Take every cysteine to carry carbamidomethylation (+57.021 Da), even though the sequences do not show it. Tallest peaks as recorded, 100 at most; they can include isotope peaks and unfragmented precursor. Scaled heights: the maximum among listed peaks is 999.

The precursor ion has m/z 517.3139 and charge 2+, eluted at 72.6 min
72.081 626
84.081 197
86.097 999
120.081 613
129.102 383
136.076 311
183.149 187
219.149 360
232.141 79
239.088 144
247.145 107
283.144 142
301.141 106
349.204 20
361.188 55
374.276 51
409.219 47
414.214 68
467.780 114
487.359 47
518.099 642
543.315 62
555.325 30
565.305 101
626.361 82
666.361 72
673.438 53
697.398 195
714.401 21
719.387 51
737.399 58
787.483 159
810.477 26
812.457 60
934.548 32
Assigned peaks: 374.276 (y3 +VKK) | 487.359 (y4 +L) | 673.438 (y5 +W) | 787.483 (y6 +N) | 934.548 (y7 +F) | 467.780 (y7(2+)) | 247.145 (b2 +VF) | 361.188 (b3 +N) | 129.102 (y1-H2O) | 219.149 (a2) | 414.214 (int. NWL) | 72.081 (immonium V) | 84.081 (immonium K-NH3) | 86.097 (immonium L/I) | 120.081 (immonium F)
Candidate: VFNWLVKK
Confidence in the match: 0.99
PTMs: none; Chemical formula: C52H80N12O10; Monoisotopic mass: 1032.6120 Da; Explained intensity: 61%; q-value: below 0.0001; Species: Caenorhabditis elegans; Measured neutral mass: 1032.613 Da; Order taken from the database: V6-K8
Likely co-fragmented peptide: TRPTVAALATGVAYR, charge 3, m/z 516.30; its peaks: 409.219 (y3) | 555.325 (b5) | 565.305 (y5) | 626.361 (b6) | 666.361 (y6) | 697.398 (b7) | 737.399 (y7)

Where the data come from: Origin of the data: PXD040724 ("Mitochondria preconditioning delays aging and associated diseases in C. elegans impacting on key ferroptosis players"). This one is from Caenorhabditis elegans. The study asks whether mild iron depletion, through frataxin silencing or the iron chelator bipyridine, protects C. elegans against hypoxia-, age- and proteotoxicity-induced neuromuscular decline, possibly by counteracting ferroptosis. Proteomics of worm lysates was used to examine the mechanism. About 4000 worms per sample lysed with a TissueLyser II, in-solution tryptic digestion, micro-SPE clean-up, LC-MS/MS on a Q Exactive. Sample conditions: material: whole worms; extract: tryptic digest of worm lysate. Proteins were proteolysed with trypsin. Data acquired on Q Exactive.